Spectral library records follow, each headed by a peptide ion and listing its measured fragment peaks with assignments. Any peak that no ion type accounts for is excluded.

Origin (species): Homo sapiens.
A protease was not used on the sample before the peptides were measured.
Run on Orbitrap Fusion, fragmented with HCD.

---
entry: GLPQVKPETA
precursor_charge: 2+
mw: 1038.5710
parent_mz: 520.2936
ions:
  84.080: 5.1  # immonium K-NH3
  86.096: 21.2  # immonium L/I
  143.118: 9.9  # a2
  325.187: 4.7  # internal PQV
  417.198: 6.4  # y4
  426.730: 4.1  # y8-NH3++
  435.240: 100.0  # y8++
  545.294: 5.8  # y5
  644.362: 6.8  # y6
  772.421: 3.9  # y7
  869.473: 8.5  # y8
ID confidence: confident